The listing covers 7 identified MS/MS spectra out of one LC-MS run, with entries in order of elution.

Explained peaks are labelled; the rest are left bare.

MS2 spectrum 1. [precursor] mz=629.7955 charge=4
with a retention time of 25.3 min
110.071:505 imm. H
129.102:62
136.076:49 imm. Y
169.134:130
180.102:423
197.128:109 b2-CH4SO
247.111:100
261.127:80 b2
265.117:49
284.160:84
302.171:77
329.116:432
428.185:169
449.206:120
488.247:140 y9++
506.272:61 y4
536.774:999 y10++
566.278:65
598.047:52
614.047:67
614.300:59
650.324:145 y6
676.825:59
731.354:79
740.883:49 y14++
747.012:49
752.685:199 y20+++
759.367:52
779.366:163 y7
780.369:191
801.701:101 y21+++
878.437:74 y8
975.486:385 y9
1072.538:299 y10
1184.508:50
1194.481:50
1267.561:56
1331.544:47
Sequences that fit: {"LM[Oxidation]ENM[Oxidation]RNDIASHPPVEGSYAPR": "90%"}
Calculated monoisotopic mass: 2515.1584 Da | Precursor error: -2.2 ppm | Taxon: Homo sapiens

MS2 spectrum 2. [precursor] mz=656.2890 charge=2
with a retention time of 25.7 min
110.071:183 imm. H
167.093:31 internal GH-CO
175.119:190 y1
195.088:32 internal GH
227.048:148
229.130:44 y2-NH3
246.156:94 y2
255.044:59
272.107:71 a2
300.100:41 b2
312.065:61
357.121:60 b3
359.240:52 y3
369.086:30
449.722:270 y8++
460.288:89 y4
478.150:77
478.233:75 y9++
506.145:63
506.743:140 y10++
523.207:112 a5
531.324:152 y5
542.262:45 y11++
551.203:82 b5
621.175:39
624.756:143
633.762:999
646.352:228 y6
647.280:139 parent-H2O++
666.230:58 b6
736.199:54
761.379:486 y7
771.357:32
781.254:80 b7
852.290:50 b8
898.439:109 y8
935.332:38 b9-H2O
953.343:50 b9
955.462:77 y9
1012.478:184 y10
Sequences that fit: {"C[+125.0477]AGGHDDATLAR": "90%"}
Taxon: Homo sapiens

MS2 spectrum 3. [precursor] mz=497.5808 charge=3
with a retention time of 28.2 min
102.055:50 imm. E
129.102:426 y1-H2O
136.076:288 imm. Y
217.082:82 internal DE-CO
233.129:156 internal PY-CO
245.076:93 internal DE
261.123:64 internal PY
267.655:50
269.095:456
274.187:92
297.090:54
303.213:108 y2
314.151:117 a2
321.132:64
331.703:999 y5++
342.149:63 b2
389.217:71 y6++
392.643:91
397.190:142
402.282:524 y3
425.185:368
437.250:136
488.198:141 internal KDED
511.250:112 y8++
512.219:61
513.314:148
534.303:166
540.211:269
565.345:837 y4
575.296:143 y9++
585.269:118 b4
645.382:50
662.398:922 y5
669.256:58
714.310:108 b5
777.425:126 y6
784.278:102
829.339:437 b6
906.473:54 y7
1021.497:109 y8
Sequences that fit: {"C[+125.0477]LKDEDPYVRK": "90%"}

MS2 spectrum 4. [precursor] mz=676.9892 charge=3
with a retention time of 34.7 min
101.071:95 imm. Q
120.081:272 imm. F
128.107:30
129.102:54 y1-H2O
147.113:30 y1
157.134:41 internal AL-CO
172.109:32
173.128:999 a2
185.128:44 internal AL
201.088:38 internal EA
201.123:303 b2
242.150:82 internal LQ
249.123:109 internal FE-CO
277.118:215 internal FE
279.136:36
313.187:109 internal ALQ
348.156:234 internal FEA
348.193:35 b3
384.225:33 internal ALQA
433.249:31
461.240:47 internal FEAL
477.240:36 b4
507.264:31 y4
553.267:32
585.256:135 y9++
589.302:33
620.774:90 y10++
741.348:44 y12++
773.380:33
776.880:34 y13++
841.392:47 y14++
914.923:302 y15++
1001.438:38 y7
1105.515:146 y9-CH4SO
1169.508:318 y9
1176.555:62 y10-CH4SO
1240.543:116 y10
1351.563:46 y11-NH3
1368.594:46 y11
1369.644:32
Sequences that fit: {"TVFEALQAPAC[+125.0477]HENM[+15.9949]VK": "90%"}
Taxon: Homo sapiens

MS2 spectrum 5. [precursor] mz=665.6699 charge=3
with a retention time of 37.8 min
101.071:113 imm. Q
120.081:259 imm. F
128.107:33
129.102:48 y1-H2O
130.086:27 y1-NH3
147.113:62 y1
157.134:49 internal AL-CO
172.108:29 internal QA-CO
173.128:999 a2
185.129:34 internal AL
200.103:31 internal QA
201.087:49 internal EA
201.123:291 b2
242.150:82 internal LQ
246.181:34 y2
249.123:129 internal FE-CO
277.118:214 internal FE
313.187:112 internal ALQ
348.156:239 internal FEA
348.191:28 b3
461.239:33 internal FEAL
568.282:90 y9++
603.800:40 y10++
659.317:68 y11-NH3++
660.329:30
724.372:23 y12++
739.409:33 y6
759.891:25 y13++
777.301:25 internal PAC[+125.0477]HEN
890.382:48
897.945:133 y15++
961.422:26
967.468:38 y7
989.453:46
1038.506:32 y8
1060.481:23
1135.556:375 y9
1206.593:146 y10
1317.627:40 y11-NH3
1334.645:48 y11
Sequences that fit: {"TVFEALQAPAC[+125.0477]HENLVK": "90%"}
Taxon: Homo sapiens

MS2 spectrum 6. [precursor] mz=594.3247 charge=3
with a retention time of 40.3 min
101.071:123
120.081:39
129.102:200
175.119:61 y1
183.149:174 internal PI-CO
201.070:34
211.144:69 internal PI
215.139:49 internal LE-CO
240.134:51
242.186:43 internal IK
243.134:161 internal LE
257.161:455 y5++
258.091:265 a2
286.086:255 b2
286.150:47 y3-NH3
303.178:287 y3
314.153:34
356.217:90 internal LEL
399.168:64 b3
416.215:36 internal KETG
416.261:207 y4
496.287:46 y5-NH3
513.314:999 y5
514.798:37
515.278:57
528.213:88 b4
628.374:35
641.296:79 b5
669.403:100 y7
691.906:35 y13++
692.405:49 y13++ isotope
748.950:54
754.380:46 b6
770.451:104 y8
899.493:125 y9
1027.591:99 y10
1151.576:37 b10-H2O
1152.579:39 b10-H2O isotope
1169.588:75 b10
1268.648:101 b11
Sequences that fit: {"GC[+125.0477]LELIKETGVPIAGR": "90%"}
Taxon: Homo sapiens

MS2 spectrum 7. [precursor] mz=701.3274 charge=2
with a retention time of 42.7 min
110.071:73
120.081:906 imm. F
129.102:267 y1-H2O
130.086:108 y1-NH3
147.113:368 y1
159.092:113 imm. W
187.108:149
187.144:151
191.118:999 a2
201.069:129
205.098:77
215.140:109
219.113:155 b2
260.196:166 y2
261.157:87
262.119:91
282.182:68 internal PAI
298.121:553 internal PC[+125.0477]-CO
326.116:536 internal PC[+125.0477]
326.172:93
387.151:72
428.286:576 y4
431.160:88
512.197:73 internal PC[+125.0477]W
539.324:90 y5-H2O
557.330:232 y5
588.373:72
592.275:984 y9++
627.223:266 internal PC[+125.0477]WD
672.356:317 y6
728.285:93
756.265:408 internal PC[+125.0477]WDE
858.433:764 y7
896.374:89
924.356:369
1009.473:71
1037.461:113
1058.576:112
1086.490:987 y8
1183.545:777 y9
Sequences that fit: {"AFPC[+125.0477]WDEPAIK": "90%"}
Taxon: Homo sapiens

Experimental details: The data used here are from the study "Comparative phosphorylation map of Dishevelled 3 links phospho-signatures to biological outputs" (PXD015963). Organism: Homo sapiens. Experimental condition: strain: HEK293T; material: cells, anti-FLAG immunoprecipitate (DVL3 gel band); genotype: FLAG-DVL3 overexpression; treatment: TTBK2 co-expression; extract: unenriched digest. The digest was prepared with trypsin. The fragmentation method was HCD, and the measurements were made on LTQ Orbitrap Elite.